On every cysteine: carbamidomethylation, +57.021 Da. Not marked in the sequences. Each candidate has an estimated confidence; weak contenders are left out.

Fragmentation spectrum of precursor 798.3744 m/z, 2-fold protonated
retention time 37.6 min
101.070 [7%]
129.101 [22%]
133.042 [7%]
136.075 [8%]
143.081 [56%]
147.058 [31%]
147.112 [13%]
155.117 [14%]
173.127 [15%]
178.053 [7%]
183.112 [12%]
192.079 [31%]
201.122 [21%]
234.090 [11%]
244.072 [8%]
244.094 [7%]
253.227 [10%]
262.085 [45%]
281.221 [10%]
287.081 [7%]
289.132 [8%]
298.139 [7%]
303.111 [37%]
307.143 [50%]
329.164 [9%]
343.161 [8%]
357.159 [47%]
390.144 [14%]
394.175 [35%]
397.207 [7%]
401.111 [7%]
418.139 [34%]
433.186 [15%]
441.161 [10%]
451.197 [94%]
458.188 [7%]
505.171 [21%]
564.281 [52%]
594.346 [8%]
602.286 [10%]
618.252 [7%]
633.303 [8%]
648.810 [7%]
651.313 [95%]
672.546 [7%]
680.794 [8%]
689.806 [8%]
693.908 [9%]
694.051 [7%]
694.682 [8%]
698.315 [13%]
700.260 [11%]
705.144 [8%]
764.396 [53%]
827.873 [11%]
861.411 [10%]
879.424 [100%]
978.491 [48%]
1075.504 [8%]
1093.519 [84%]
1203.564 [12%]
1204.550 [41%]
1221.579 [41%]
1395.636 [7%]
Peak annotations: no assignments
Best candidate: no peptide assigned
Measured neutral mass: 1594.734 Da

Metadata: Organism: Mus musculus. Recorded for this sample: material: keratinocytes; genotype: Cre-inducible TurboID-MAP3K1 transgenic. Proteolytic enzyme: trypsin. Instrument used: Orbitrap Eclipse. Fragmentation used: HCD.